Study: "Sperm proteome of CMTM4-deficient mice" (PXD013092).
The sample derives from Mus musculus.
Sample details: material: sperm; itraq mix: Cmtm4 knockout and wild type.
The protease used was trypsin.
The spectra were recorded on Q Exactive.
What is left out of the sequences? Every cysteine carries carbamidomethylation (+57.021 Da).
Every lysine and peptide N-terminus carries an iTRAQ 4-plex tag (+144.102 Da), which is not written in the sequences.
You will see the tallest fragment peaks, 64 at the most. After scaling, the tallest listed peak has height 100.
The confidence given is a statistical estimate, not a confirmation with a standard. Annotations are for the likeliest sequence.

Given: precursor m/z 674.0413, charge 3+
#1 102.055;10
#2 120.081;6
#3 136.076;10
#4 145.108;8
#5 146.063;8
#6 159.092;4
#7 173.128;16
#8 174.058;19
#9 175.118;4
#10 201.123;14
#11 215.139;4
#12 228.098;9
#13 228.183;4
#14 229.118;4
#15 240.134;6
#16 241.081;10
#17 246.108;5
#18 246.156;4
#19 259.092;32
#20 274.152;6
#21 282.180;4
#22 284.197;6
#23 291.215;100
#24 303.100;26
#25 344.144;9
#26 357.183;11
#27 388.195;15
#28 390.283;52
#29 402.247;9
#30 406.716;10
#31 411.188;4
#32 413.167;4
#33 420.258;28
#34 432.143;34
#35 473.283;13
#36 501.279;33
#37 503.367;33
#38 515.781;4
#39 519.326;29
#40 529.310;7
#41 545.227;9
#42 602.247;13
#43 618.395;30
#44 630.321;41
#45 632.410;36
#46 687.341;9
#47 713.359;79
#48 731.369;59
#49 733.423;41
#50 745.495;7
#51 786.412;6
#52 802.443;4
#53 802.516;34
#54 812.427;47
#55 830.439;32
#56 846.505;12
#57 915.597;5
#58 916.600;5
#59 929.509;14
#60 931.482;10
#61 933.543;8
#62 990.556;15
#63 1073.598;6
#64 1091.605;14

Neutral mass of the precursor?
From (m/z − 1.00728) × 3 we get 2019.102 Da.

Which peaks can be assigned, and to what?
mz,ion
291.215,y1
390.283,y2
503.367,y3
618.395,y4
733.423,y5
846.505,y6
933.543,y7
990.556,y8
1091.605,y9
274.152,b1
388.195,b2
501.279,b3
630.321,b4
731.369,b5
830.439,b6
929.509,b7
1073.598,y9-H2O
713.359,b5-H2O
812.427,b6-H2O
246.156,a1
473.283,a3
802.443,a6
173.128,TV-CO internal
201.123,TV internal
228.098,TGS-H2O internal
229.118,LD internal
246.108,TGS internal
344.144,LDD internal
102.055,imm. E
145.108,intact tag

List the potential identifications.
ENIETVVTGSLDDLVK
Est. probability: 0.99

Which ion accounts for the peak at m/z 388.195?
Peak at m/z 388.195, assigned b2: the first 2 residues (EN), charge 1+.

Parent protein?
Superkiller complex protein 8 (Skic8, Q9ERF3), residues 30 to 45.